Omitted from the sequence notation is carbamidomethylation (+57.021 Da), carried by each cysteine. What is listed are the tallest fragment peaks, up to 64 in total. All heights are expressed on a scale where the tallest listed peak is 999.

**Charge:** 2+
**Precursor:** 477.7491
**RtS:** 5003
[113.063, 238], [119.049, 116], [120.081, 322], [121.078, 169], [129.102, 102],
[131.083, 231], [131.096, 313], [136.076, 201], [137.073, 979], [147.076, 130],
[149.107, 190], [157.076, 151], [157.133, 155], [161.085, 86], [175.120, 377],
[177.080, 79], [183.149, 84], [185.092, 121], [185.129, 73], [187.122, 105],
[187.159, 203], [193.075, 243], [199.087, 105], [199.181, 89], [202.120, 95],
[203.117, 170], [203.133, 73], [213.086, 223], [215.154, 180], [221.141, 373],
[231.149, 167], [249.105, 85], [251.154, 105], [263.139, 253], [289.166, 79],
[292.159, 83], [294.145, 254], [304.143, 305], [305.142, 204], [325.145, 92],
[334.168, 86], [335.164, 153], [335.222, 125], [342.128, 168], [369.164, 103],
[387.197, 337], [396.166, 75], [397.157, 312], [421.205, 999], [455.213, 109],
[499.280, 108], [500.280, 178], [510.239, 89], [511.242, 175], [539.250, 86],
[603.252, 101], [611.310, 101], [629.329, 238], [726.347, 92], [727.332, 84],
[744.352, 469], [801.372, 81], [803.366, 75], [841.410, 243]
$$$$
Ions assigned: 421.21 (y7^2), 744.35 (y6), 175.12 (y1), 387.20 (y3), 841.41 (y7), 629.33 (y5), 500.28 (y4), 342.13 (PDE internal), 455.21 (b4), 611.31 (y5-H2O), 726.35 (y6-H2O), 727.33 (y6-NH3), 183.15 (a2)
Shortlist: {"IPDEIPDR": "confident, 99%"}
Modified residues: none | Elemental formula: C41H67N11O15 | Precursor mass error: +1.9 ppm | Bonds covered: 6 of 7 | Protein match: CTLH domain-containing protein (LOC112286580, A0A7I4EJK1) | Measured neutral mass: 953.484 Da | Stretches of unproven order: P6-D7

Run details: The sample analysed here came from Physcomitrium patens. The sample: material: protonema; treatment: high light; time: 1 h; mixed genotypes: wild type background (plastid roGFP2 sensor line) and gr1 knockout. Proteolytic enzyme: trypsin. Precursors were fragmented using HCD; instrument: Q Exactive.